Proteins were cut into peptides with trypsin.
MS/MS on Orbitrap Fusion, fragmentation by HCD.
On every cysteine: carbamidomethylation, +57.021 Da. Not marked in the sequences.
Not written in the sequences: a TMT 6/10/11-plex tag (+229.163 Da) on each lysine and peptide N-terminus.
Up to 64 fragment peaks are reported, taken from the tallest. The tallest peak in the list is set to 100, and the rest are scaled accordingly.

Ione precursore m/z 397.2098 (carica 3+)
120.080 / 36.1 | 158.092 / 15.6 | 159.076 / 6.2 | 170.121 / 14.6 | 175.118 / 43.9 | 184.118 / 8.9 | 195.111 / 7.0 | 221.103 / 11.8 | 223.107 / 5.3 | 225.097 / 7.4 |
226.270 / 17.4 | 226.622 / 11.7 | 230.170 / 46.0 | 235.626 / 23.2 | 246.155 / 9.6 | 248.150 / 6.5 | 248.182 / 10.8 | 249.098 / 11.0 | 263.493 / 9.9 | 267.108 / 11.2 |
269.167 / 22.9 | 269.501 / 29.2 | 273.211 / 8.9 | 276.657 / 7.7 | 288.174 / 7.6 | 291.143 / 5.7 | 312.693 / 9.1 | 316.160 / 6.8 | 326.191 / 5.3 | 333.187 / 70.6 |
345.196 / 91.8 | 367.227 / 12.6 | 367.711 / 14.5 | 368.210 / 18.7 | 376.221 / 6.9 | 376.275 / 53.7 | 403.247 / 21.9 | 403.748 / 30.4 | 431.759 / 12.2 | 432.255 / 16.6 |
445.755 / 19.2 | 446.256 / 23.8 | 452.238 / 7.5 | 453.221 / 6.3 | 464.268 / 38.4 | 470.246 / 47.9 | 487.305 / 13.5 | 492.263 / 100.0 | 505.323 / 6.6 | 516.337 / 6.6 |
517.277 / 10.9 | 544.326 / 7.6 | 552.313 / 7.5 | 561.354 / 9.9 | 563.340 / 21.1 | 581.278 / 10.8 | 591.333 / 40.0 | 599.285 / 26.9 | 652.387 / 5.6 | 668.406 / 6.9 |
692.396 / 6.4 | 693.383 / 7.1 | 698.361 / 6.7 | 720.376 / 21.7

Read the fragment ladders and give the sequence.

The precursor's neutral mass is 1188.608 Da, given m/z 397.2098 and charge 3+.

From the C-terminus, the y series, with water plus one proton (19.018) as its origin:
y1 175.118: +156.100 = R
y2 246.155: +71.037 = A
y3 333.187: +87.032 = S
y4 470.246: +137.059 = H
y5 599.285: +129.039 = E
y6 698.361: +99.076 = V
From the final y ion to the full peptide (MH+): 491.25 = perhaps D + F, or M + M, after taking off the terminal +229.16 (order unknown)

b fragments, read from the N-terminus, starting with one proton (1.007):
b1 345.196: +344.189 = D with the terminal +229.16
b2 492.263: +147.067 = F
b3 591.333: +99.070 = V
b4 720.376: +129.043 = E

Answer: the peptide is DFVEHSAR, with calculated mass 1188.609 Da.

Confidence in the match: 0.99
Assigned peaks: y1 175.12, y2 246.16, y3 333.19, y4 470.25, y4^2 235.63, y5 599.29, y6 698.36, b1 345.20, b2 492.26, b3 591.33, b4 720.38, y1-NH3 158.09, y3-NH3 316.16, y4-H2O 452.24, y4-NH3 453.22, y4-H2O^2 226.62, y5-H2O 581.28, y5-H2O^2 291.14, a2 464.27, a3 563.34, int. SA 159.08, int. HS 225.10, int. EH-H2O 249.10, int. EH 267.11, imm F 120.08, tag ion 230.17